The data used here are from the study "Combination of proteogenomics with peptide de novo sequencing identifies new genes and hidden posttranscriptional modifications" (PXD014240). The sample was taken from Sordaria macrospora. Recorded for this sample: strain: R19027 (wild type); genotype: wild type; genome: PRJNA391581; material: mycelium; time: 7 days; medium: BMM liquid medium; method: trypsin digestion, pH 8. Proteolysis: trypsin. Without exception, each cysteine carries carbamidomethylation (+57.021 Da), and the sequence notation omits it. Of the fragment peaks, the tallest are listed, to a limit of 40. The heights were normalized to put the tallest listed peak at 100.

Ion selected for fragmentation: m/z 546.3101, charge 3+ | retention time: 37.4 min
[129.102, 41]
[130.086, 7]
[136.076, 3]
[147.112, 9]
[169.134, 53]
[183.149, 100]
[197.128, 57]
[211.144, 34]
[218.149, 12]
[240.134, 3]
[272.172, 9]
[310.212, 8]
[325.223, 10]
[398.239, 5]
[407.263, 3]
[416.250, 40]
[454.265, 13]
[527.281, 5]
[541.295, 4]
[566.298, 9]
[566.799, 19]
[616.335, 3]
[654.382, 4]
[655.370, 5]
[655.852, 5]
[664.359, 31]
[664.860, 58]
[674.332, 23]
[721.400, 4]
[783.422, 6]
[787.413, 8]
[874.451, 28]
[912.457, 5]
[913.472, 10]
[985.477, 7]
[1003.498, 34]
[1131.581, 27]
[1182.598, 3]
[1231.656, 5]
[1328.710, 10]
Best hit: VPIPVKESIEEPTAK
Posterior probability: 99%
Could also be: nothing close
Modified residues: none | Precursor error: +0.1 ppm | Explained intensity: 80% | Bonds covered: 11 of 14 | Source protein: RNA helicase (SMACR_04342, A0A8S9A3V3) | Protein positions: 1095-1109 | Precursor neutral mass: 1635.908 Da | Order not shown by the fragments: V1-P2, P12-T13
What each peak is: y1-H2O+ 129.102 | y1-NH3+ 130.086 | y1+ 147.112 | a2+ 169.134 | PI-CO internal 183.149 | b2+ 197.128 | PI internal 211.144 | y2+ 218.149 | b3+ 310.212 | PVK internal 325.223 | y4-H2O+ 398.239 | b4+ 407.263 | y4+ 416.250 | PVKE internal 454.265 | y5-H2O+ 527.281 | PVKES internal 541.295 | y10++ 566.298 | PVKESI internal 654.382 | y12-NH3++ 655.852 | y12++ 664.359 | y6+ 674.332 | y7+ 787.413 | y8+ 874.451 | y9-H2O+ 985.477 | y9+ 1003.498 | y10+ 1131.581